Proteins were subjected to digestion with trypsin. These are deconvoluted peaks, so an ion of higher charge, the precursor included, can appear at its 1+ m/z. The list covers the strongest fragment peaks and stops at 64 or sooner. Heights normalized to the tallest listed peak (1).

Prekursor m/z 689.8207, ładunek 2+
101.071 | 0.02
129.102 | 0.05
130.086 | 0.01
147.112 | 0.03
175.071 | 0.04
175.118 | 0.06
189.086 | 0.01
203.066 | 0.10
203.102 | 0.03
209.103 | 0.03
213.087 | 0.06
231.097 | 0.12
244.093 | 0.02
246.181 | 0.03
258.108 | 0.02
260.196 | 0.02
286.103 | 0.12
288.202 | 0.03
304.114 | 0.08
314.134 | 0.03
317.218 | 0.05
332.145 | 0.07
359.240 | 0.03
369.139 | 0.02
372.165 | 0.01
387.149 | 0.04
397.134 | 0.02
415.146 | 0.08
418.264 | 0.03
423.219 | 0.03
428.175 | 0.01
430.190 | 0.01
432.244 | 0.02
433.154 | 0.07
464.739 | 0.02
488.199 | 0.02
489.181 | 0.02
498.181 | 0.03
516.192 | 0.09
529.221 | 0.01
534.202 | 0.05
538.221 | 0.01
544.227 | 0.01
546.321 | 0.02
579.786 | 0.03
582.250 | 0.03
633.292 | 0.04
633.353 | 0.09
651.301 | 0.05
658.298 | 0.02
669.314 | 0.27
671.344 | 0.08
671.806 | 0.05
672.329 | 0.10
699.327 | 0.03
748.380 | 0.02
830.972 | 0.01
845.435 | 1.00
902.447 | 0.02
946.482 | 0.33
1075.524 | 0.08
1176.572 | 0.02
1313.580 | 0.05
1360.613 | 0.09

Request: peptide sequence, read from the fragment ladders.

For precursor m/z 689.8207 and charge 2+: neutral mass 1377.627 Da.

y fragments, read from the C-terminus, starting with one water and one proton (19.018):
y1 147.112: +128.094 = K
y2 246.181: +99.069 = V
y3 317.218: +71.037 = A
y4 418.264: +101.046 = T
y? 546.321: +128.057 = a gap that may be Q, or A + G (this step gives no order)
y? 633.353: +87.032 = S
y? 748.380: +115.027 = D
y? 845.435: +97.055 = P
y? 946.482: +101.047 = T
y? 1075.524: +129.042 = E
y? 1176.572: +101.048 = T
End of the y ladder to MH+: 202.06 = a gap that may be A + M, or D + S (this step gives no order)

We read the b series from the N-terminus, starting from a proton (1.007):
b2 203.066: +202.059 = a gap that may be A + M, or D + S (this step gives no order)
b3 304.114: +101.048 = T
b4 433.154: +129.040 = E
b5 534.202: +101.048 = T

From these steps alone: <gap 202.059>TETPDS<gap 128.057>TAVK.

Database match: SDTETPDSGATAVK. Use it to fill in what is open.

SD accounts for the 202.059 gap (calc. 202.059).
GA accounts for the 128.057 gap (calc. 128.059).
Calculated mass 1377.626 Da; observed 1377.627 Da.

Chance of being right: 99%
Ion assignments: 129.102 -> y1-H2O | 130.086 -> y1-NH3 | 147.112 -> y1 | 175.071 -> a2 | 203.066 -> b2 | 203.102 -> internal-TE-CO | 213.087 -> internal-PD | 231.097 -> internal-TE | 246.181 -> y2 | 286.103 -> b3-H2O | 304.114 -> b3 | 314.134 -> internal-TPD | 317.218 -> y3 | 332.145 -> internal-TET | 415.146 -> b4-H2O | 418.264 -> y4 | 423.219 -> y9++ | 428.175 -> internal-PDSGA | 433.154 -> b4 | 464.739 -> y10-H2O++ | 516.192 -> b5-H2O | 529.221 -> internal-PDSGAT | 534.202 -> b5 | 546.321 -> y6 | 579.786 -> y12-H2O++ | 633.353 -> y7 | 748.380 -> y8 | 845.435 -> y9 | 946.482 -> y10 | 1075.524 -> y11 | 1176.572 -> y12